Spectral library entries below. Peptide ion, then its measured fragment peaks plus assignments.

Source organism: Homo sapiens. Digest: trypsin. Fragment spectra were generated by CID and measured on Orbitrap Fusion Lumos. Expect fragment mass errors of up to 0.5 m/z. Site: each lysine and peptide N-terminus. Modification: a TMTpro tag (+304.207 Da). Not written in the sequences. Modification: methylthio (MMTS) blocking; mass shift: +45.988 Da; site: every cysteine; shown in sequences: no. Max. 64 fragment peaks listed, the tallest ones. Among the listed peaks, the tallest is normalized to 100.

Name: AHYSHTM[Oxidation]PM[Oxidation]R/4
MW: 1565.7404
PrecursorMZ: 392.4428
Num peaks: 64
243.21 3
248.17 2
249.16 3
257.20 11 b(2)++
281.14 2
300.95 2
302.08 2
303.10 2
304.11 2
305.24 5
319.30 2
325.07 2
328.51 3
334.40 14 y(5)++
335.26 2
343.31 6
348.22 4
351.34 4
352.63 2
355.08 4
356.13 3
359.22 2
360.31 23
361.27 2
362.34 6
364.22 13
367.58 3
368.72 6
369.75 3
370.52 2
372.10 25
373.15 2
374.27 13
375.32 5
376.45 100 b(1)+
377.47 14 b(1)+ M+1
378.67 2
380.01 3
381.16 6
383.52 34 b(7)+++
386.33 11
387.02 2
387.99 50 parent-H2O++++
416.19 2
419.22 14 y(3)+
420.22 2 y(3)+ M+1
422.24 2
436.84 4
441.71 5
446.27 3
450.61 6
451.38 4
465.14 3
467.64 8
469.98 3
471.30 4
492.43 2
495.83 3
500.29 2
501.35 2
503.27 2
508.21 3
518.82 2
527.86 12 y(8)++
Certainty: 95%